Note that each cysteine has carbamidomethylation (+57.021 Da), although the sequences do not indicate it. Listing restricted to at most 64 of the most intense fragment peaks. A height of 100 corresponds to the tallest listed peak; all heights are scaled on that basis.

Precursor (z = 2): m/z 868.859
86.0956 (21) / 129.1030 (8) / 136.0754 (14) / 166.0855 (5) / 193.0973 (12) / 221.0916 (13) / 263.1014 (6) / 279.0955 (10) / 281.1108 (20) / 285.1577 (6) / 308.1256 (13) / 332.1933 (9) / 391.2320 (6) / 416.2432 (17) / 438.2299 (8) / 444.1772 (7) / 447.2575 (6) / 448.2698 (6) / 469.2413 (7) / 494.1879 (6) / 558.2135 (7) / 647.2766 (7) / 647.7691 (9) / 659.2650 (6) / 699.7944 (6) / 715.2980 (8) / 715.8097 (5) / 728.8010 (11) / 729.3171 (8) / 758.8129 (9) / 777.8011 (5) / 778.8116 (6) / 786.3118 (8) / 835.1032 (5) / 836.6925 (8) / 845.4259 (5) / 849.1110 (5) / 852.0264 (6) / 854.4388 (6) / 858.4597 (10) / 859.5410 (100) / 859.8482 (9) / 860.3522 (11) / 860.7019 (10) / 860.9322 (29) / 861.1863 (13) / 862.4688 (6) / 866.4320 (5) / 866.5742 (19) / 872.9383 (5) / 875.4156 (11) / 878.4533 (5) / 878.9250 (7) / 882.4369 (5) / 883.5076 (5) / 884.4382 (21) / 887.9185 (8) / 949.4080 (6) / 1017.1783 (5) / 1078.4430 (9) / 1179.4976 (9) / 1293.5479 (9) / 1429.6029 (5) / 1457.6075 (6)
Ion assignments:
166.0855	y1 +F
281.1108	y2 +D
444.1772	y3 +Y
558.2135	y4 +N
659.2650	y5 +T
1429.6029	y11
715.2980	y11 2+
758.8129	y12 2+ +S
221.0916	b2 +GY
308.1256	b3 +S
949.4080	b8
1078.4430	b9 +E
1179.4976	b10 +T
1293.5479	b11 +N
647.2766	b11 2+
728.8010	b12 2+ +Y
786.3118	b13 2+ +D
263.1014	y2-H2O
777.8011	b13-NH3 2+
193.0973	a2
859.8482	precursor-H2O 2+
860.3522	precursor-NH3 2+
494.1879	int. TNYD
136.0754	imm Y
Call: GYSPDKDWETNYDF
Probability: 99%
Alternatives: n/a
Modified residues: none | Calculated mass: 1735.7002 Da | Intensity explained: 32% | Bond coverage: 8 of 13 | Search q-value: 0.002 | Precursor neutral mass: 1735.703 Da | Specificity: one end was not made by the enzyme

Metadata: The sample was digested using trypsin. Fragmentation technique: CID.